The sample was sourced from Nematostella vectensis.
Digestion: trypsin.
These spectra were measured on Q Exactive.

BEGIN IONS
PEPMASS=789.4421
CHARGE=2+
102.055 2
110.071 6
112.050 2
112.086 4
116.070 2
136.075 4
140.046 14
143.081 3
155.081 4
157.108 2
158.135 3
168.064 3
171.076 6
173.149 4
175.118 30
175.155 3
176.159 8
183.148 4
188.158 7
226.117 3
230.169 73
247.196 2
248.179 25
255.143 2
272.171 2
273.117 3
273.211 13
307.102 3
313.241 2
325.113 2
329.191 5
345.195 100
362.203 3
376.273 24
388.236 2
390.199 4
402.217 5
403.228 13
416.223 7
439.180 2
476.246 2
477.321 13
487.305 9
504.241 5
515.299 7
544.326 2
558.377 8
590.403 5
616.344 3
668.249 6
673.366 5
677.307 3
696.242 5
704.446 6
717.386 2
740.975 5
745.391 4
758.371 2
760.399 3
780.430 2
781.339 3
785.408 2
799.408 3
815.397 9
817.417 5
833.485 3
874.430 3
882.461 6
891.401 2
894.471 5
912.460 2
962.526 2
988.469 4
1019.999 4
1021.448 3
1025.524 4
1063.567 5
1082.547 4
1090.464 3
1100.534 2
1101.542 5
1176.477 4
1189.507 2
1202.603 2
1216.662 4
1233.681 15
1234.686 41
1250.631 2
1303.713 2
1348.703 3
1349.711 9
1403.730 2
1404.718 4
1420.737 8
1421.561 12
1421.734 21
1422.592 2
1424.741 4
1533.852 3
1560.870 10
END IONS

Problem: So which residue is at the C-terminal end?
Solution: Lysine, i.e. K.

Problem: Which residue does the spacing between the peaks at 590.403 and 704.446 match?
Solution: For a gap of 114.043, the match is asparagine (N), with residue mass 114.043.

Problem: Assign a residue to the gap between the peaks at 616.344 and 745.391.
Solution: They sit 129.047 apart, and that matches glutamate (E) (residue mass 129.043).

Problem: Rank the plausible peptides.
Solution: [TMT6plex]-N[Deamidated]GITEENLTK[TMT6plex], probability 99%

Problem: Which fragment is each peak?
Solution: y1 376.273, y2 477.321, y3 590.403, y4 704.446, y5 833.485, y6 962.526, y7 1063.567, y9 1233.681, b1 345.195, b2 402.217, b3 515.299, b4 616.344, b5 745.391, b6 874.430, b7 988.469, b9 1202.603, y9-17 1216.662, a3 487.305, parent-18(2+) 780.430, Imm-E 102.055, cleaved tag 230.169

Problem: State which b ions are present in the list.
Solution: b1, b2, b3, b4, b5, b6, b7 and b9.